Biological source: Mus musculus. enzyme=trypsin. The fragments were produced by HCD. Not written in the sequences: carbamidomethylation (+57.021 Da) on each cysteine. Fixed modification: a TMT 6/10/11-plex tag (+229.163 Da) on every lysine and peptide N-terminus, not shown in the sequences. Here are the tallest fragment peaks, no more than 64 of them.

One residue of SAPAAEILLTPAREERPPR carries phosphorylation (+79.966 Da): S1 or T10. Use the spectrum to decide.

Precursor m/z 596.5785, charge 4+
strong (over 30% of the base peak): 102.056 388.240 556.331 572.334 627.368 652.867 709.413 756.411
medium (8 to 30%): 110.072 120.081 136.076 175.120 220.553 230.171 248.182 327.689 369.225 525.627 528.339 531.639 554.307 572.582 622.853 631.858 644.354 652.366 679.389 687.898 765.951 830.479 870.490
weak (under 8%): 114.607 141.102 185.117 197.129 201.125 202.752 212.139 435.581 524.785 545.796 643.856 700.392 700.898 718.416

ion(s): b2 at 388.240, b4 at 556.331 and b6 at 756.411 | fits: T10 | does not fit: S1. The location is T10: SAPAAEILLT(ph)PAREERPPR.

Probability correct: 0.99
Labelled peaks:
- 102.056: imm E
- 175.120: y1
- 185.117: y3²⁺
- 230.171: tag ion
- 327.689: y5²⁺
- 369.225: y3
- 388.240: b2
- 528.339: a4
- 545.796: y9-NH3²⁺
- 554.307: y9²⁺
- 556.331: b4
- 627.368: b5
- 652.366: y11-H3PO4²⁺
- 756.411: b6